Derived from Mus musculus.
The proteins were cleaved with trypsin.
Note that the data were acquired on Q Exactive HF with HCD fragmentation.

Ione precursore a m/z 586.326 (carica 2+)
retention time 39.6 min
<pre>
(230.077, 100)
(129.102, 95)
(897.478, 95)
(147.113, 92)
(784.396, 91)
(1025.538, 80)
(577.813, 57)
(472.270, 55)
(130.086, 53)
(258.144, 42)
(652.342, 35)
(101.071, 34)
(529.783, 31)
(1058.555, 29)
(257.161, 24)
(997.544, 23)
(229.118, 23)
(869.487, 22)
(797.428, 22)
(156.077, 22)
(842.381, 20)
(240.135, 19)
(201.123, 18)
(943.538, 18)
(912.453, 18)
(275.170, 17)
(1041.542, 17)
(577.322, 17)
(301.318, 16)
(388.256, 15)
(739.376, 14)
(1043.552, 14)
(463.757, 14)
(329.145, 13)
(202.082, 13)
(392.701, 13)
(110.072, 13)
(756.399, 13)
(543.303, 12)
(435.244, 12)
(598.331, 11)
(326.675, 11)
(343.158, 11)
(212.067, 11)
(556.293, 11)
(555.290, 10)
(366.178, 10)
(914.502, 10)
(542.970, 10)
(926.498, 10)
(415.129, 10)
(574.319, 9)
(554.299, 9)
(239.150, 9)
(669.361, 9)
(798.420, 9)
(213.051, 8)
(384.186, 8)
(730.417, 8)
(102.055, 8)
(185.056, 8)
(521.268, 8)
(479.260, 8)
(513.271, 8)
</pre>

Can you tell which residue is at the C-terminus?
Lysine, written K.

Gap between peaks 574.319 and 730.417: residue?
The gap is 156.098, which matches arginine (R), residue mass 156.101.

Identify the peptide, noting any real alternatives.
IDNVRGELQK
Match confidence: secure

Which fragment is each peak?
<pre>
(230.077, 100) internal-DN
(129.102, 95) y1-H2O
(897.478, 95) b8
(147.113, 92) y1
(784.396, 91) b7
(1025.538, 80) b9
(577.813, 57) parent-NH3^2+
(472.270, 55) y8^2+
(130.086, 53) y1-NH3
(258.144, 42) y2-NH3
(652.342, 35) ?
(101.071, 34) imm(Q)
(529.783, 31) y9^2+
(1058.555, 29) y9
(257.161, 24) y2-H2O
(997.544, 23) a9
(229.118, 23) b2
(869.487, 22) a8
(797.428, 22) ?
(156.077, 22) ?
(842.381, 20) ?
(240.135, 19) ?
(201.123, 18) a2
(943.538, 18) y8
(912.453, 18) ?
(275.170, 17) y2
(1041.542, 17) ?
(577.322, 17) parent-H2O^2+
(301.318, 16) ?
(388.256, 15) y3
(739.376, 14) ?
(1043.552, 14) ?
(463.757, 14) y8-NH3^2+
(329.145, 13) internal-DNV
(202.082, 13) internal-DN-CO
(392.701, 13) b7^2+
(110.072, 13) ?
(756.399, 13) a7
(543.303, 12) ?
(435.244, 12) ?
(598.331, 11) b5
(326.675, 11) ?
(343.158, 11) b3
(212.067, 11) ?
(556.293, 11) ?
(555.290, 10) ?
(366.178, 10) ?
(914.502, 10) ?
(542.970, 10) ?
(926.498, 10) y8-NH3
(415.129, 10) ?
(574.319, 9) y5
(554.299, 9) ?
(239.150, 9) ?
(669.361, 9) ?
(798.420, 9) ?
(213.051, 8) ?
(384.186, 8) b7-NH3^2+
(730.417, 8) y6
(102.055, 8) imm(E)
(185.056, 8) ?
(521.268, 8) y9-NH3^2+
(479.260, 8) ?
(513.271, 8) b9^2+
</pre>

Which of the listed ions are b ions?
b2, b3, b5, b7, b8 and b9.

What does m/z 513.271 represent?
m/z 513.271 is labelled b9^2+, which refers to the first 9 residues (IDNVRGELQ), charge 2+.

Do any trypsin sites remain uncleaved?
After R5; 1 in total.